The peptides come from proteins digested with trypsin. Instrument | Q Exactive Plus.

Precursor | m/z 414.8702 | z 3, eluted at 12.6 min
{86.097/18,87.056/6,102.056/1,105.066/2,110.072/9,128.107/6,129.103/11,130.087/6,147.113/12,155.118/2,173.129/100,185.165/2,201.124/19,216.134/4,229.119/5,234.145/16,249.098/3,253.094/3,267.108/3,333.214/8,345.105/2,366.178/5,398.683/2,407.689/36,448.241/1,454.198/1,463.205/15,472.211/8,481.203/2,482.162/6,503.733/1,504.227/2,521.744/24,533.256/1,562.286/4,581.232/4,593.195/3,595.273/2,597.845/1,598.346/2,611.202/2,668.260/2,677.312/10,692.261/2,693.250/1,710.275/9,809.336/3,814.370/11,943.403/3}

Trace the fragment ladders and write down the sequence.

Given a precursor m/z of 414.8702 and a charge of 3+, the neutral mass equals 1241.589 Da.

The y ions, taken from the C-terminus, build up from water plus a proton (19.018):
y1 147.113: +128.095 = K
y2 234.145: +87.032 = S
y3 333.214: +99.069 = V
y4 448.241: +115.027 = D
y5 562.286: +114.045 = N
y6 677.312: +115.026 = D
y7 814.370: +137.058 = H
Last y ion to MH+: 428.23 = a stretch of undetermined residues

What the steps support is [428.23]HDNDVSK; they leave the rest open.

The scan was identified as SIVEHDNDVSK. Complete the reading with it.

428.23 Da is SIVE, whose residues add up to 428.227.
Peptide mass: 1241.589 Da (calculated).

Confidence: 99%
Peaks accounted for:
- y1 +K, 147.113
- y2 +S, 234.145
- y3 +V, 333.214
- y4 +D, 448.241
- y5 +N, 562.286
- y6 +D, 677.312
- y7 +H, 814.370
- y7^2+, 407.689
- y8^2+ +E, 472.211
- y9^2+ +V, 521.744
- b2 +SI, 201.124
- y1-18, 129.103
- y1-17, 130.087
- y2-18, 216.134
- y7-18^2+, 398.683
- y8-18^2+, 463.205
- a2, 173.129
- internal VE, 229.119
- internal EH-18, 249.098
- internal HD, 253.094
- internal EH, 267.108
- internal DND, 345.105
- internal VEH, 366.178
- internal VEHD, 481.203
- internal HDND, 482.162
- imm(L/I), 86.097
- imm(N), 87.056
- imm(E), 102.056
- imm(H), 110.072